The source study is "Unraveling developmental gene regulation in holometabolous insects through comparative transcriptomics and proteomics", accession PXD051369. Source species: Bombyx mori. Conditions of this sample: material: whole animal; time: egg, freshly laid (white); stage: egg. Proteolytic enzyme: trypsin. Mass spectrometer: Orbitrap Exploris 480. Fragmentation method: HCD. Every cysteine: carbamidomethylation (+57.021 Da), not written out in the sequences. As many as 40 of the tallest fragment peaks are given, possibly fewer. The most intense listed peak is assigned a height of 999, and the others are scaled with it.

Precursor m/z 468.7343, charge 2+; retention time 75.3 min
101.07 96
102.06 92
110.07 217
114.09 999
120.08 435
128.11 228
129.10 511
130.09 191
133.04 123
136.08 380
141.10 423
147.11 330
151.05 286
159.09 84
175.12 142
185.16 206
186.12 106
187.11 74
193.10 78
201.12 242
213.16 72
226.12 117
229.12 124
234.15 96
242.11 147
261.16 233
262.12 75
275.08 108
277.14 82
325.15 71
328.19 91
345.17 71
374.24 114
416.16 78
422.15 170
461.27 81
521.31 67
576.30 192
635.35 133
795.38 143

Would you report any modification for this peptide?
Yep: acetylation on the N-terminus.

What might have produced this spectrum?
[Acetyl]-VCNFLNK
Confidence in the match: fairly high
Runners-up: nothing close

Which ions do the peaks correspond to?
114.09 = a1, 129.10 = y1-H2O, 120.08 = immonium F, 147.11 = y1, 261.16 = y2, 130.09 = y1-NH3, 422.15 = int CNF, 795.38 = y6, 635.35 = y5, 133.04 = immonium C(cam), 374.24 = y3, 416.16 = b3, 521.31 = y4

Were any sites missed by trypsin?
No, none.

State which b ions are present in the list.
b3.

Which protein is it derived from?
Sulfotransferase (101741032, H9JBS7), residues 244 to 250 (not unique: other genes encoding it, 3).

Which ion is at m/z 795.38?
The peak at m/z 795.38 is assigned to y6, which represents the last 6 residues (CNFLNK), charge 1+.